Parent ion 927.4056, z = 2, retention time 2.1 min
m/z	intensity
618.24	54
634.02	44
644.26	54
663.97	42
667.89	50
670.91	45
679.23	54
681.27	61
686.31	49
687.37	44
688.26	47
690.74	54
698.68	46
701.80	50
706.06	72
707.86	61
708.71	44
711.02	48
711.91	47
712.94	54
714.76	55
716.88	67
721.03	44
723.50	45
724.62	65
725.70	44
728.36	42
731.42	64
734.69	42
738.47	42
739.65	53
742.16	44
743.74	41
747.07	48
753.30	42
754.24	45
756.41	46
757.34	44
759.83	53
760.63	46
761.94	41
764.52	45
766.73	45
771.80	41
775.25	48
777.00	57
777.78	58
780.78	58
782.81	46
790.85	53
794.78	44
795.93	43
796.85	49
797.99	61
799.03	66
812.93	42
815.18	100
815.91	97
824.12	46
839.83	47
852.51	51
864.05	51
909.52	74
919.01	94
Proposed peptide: SHHQDGSDNEEEVSKR
Estimated confidence: 90%
Other possibilities: none in contention
Molecular formula: C72H112N26O32
Theoretical neutral mass: 1852.7936 Da
Intensity explained: 2%
Cleavages seen: 1 of 15
From protein: Proenkephalin-A (PENK, P01210)
Peak identities: 618.24 is y5

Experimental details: The specimen is from Homo sapiens. Conditions of this sample: material: cerebrospinal fluid; clinical group: preeclampsia. enzyme=trypsin. Instrument = Orbitrap Fusion Lumos. Fragment m/z values are accurate only to about 0.5.